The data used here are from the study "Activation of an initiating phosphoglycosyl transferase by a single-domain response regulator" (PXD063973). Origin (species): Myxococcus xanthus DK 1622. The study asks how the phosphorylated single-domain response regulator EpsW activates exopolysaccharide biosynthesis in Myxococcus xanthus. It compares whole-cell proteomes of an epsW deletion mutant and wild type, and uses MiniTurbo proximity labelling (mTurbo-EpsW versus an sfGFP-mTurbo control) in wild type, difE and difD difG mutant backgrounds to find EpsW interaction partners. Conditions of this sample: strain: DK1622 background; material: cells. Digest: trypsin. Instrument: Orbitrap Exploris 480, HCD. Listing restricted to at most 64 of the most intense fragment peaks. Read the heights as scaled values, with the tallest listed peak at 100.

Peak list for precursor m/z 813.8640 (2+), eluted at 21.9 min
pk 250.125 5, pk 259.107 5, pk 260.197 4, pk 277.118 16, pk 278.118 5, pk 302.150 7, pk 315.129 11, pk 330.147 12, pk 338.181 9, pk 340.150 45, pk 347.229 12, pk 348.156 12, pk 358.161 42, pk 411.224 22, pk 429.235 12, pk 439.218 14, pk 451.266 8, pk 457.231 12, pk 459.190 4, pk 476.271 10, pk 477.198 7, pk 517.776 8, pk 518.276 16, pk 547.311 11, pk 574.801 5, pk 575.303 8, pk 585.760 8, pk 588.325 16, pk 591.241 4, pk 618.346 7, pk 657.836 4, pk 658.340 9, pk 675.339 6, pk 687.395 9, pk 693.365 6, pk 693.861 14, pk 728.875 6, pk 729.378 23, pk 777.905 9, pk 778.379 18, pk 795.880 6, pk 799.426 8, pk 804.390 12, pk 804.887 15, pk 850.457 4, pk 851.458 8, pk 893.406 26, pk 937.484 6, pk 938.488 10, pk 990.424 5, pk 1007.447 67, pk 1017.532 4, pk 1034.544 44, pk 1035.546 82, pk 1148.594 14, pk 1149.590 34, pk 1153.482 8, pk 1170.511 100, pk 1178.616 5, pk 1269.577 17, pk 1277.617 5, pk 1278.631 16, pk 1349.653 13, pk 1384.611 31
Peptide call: ELDVYNDC[Carbamidomethyl]AAESLK
How sure: 0.90
Modifications: carbamidomethylation on C8
Molecular formula: C68H107N17O27S
Error: -6.7 ppm
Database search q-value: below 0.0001
Source protein: Tetratricopeptide repeat protein (MXAN_4870, Q1D2U5)
Protein positions: 1102-1115
Organism: Myxococcus xanthus
Order not fixed by the main ion series: E1-L2, L13-K14
Labelled peaks:
y2	260.197
y3	347.229
y4	476.271
y5	547.311
y6	618.346
y7	778.379
y8	893.406
y9	1007.447
y10	1170.511
y10^2+	585.760
y11	1269.577
y12	1384.611
b3	358.161
b4	457.231
y9-NH3	990.424
y10-NH3	1153.482
b3-H2O	340.150
b4-H2O	439.218
a4	429.235
Probably co-isolated: EFAENPSYVHLYR (2+, m/z 812.89): b2 277.118, y2 338.181, b3 348.156, y3 451.266, b4 477.198, y4 588.325, b5 591.241, y5 687.395, y6 850.457, y7 937.484, y8 1034.544, y9 1148.594